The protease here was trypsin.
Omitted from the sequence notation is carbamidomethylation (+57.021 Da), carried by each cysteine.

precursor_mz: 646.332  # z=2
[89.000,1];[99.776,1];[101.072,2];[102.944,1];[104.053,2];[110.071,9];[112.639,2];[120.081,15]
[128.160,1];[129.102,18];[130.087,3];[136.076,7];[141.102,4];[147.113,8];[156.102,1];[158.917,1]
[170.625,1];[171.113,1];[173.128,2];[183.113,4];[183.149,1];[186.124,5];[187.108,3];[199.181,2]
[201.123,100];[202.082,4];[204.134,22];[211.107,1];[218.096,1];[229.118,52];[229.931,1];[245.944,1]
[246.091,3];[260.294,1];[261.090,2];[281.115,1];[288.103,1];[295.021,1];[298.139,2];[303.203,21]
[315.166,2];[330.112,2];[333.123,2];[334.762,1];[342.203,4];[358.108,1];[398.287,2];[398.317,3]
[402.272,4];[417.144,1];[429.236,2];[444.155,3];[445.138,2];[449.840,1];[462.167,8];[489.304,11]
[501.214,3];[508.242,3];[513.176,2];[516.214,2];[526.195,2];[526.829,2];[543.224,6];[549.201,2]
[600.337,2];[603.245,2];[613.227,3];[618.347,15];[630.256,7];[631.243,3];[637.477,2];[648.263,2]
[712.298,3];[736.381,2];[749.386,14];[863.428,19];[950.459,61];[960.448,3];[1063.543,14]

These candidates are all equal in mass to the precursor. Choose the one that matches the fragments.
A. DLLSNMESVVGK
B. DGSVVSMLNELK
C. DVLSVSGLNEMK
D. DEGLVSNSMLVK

The answer is A.

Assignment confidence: almost certain
What each peak is:
| m/z | ion |
|---|---|
| 104.053 | Imm-M |
| 129.102 | y1-H2O |
| 130.087 | y1-NH3 |
| 147.113 | y1 |
| 186.124 | y2-H2O |
| 187.108 | y2-NH3 |
| 201.123 | a2 |
| 202.082 | internal SN |
| 204.134 | y2 |
| 211.107 | b2-H2O |
| 218.096 | internal NM-CO |
| 229.118 | b2 |
| 246.091 | internal NM |
| 261.090 | internal ME |
| 303.203 | y3 |
| 315.166 | internal LSN |
| 333.123 | internal SNM |
| 342.203 | b3 |
| 402.272 | y4 |
| 429.236 | b4 |
| 462.167 | internal SNME |
| 489.304 | y5 |
| 600.337 | y6-H2O |
| 618.347 | y6 |
| 749.386 | y7 |
| 863.428 | y8 |
| 950.459 | y9 |
| 1063.543 | y10 |